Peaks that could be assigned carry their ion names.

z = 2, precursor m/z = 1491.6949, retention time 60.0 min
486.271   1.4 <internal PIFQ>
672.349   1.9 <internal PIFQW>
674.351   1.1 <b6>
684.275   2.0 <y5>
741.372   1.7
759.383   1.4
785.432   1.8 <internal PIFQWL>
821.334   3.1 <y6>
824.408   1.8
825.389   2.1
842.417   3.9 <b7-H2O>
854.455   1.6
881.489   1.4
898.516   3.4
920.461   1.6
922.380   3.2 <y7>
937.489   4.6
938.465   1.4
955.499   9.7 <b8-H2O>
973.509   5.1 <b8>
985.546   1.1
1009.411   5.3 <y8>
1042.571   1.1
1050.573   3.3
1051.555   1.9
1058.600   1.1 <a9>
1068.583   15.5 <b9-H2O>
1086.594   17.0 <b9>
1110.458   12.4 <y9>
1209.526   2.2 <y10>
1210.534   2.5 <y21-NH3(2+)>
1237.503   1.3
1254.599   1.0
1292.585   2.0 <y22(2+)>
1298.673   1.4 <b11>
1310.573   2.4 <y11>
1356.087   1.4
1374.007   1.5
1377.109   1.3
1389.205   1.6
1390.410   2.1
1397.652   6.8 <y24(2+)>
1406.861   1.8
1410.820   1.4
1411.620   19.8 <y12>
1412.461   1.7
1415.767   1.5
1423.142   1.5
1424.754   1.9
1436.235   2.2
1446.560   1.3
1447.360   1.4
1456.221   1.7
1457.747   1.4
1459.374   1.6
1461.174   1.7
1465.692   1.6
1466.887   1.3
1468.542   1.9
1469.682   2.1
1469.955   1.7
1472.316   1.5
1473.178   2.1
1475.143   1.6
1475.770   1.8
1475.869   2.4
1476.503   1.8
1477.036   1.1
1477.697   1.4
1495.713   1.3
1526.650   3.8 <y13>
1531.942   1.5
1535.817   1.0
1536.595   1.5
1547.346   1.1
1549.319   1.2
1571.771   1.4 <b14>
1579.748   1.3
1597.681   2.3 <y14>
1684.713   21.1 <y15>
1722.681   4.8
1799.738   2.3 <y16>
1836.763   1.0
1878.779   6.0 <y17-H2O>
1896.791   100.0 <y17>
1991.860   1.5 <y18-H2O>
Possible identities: {"TSPIFQWLIPDSADTTVTSTHC[+57.0215]AYDR": "99%"}
Modified residues: carbamidomethylation on C22
Elemental formula: C131H196N34O44S
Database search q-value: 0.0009
From protein: Deoxyribonuclease-1 (Dnase1, P49183)
Location: 210-235
Order taken from the database: T1-S2, P3-I4, F5-Q6, W7-L8, C22-R26

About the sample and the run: Sampled organism(s): Mus musculus. Conditions of this sample: genotype: humanized sickle cell disease (Townes); material: urinary exosomes. The protein sample was treated with trypsin for digestion. Acquisition details: instrument LTQ Orbitrap, fragmentation CID.